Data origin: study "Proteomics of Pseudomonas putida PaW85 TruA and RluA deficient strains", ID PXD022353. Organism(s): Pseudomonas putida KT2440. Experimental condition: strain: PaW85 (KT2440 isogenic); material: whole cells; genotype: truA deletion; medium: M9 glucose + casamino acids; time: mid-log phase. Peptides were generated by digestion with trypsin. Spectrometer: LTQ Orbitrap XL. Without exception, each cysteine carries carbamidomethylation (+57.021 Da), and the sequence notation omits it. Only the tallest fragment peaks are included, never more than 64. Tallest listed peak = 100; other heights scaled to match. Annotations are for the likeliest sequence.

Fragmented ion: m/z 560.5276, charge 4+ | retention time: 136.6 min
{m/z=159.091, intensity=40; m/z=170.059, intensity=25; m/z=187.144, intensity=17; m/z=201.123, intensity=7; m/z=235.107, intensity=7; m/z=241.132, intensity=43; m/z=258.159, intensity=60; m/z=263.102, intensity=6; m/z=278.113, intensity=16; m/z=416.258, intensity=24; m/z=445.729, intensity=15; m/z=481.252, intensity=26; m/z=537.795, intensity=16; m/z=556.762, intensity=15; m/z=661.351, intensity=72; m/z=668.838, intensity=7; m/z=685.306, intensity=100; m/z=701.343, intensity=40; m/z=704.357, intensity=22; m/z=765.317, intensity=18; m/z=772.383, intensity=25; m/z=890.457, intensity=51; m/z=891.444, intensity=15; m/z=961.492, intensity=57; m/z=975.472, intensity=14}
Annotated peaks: 187.144 -> a2 | 235.107 -> internal DF-CO | 263.102 -> internal DF | 445.729 -> y8^2+ | 481.252 -> y9^2+ | 537.795 -> y10^2+ | 661.351 -> y6 | 668.838 -> y12^2+ | 701.343 -> b6 | 704.357 -> y13^2+ | 772.383 -> y7-NH3 | 890.457 -> y8 | 961.492 -> y9
Peptide: LTDKNEMADFLATQGVDKDK, probability 90%
Precursor error: -1.1 ppm; Bond coverage: 7 of 19; Taxon: Pseudomonas putida; Precursor neutral mass: 2238.081 Da; Residues whose order the peaks leave open: L1-E6, D9-F10, T13-Q14, G15-K20